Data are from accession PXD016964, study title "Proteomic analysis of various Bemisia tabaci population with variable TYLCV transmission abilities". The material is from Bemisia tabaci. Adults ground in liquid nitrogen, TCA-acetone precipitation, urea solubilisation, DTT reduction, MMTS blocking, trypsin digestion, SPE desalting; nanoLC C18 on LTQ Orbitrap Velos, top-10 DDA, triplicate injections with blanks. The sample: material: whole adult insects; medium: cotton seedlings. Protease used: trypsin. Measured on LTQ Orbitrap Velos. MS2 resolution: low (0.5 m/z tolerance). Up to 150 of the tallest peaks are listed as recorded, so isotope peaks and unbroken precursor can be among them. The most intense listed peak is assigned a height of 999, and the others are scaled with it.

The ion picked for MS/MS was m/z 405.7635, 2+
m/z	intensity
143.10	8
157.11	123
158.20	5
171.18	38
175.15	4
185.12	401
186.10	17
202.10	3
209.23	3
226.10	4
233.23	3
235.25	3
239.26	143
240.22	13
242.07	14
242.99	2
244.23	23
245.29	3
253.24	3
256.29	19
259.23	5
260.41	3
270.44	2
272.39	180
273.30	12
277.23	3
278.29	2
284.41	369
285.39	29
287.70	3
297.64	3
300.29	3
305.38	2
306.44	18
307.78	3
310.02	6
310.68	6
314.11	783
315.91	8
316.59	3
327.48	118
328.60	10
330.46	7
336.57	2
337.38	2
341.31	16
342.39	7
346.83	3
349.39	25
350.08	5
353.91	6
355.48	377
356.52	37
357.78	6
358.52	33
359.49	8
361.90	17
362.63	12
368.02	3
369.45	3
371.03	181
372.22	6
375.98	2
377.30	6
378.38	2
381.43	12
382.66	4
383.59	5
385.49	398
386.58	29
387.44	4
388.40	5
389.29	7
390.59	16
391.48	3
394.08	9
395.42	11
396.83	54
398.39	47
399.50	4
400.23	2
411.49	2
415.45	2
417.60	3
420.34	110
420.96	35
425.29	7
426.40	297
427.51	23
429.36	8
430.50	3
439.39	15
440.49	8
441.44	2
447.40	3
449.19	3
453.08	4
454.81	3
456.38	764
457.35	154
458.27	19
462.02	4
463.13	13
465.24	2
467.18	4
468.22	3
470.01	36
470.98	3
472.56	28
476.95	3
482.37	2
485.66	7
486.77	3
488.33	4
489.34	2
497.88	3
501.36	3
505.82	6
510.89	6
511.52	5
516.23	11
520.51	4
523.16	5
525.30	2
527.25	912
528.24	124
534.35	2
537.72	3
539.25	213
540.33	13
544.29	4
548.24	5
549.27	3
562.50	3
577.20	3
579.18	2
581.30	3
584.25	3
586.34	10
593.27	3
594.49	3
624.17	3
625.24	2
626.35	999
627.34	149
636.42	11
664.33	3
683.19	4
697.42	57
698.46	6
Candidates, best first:
* LAVAAIPR [99%]
Chemical formula: C37H67N11O9
Share of listed intensity explained: 82%
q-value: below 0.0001
Protein match: transketolase (BEMITA_LOCUS270, A0A9N9ZYM0)
Position in protein: 639-646
Neutral mass: 809.512 Da
Assigned peaks: 272.39 y(2), 385.49 y(3), 456.38 y(4), 527.25 y(5), 626.35 y(6), 314.11 y(6)^2, 697.42 y(7), 349.39 y(7)^2, 185.12 b(2), 284.41 b(3), 355.48 b(4), 426.40 b(5), 539.25 b(6), 398.39 a(5), 157.11 a(2) or y(1)-H2O, 396.83 parent-H2O^2, 356.52 b(4)+i, 386.58 y(3)+i, 427.51 b(5)+i, 457.35 y(4)+i, 528.24 y(5)+i, 540.33 b(6)+i, 627.34 y(6)+i, 698.46 y(7)+i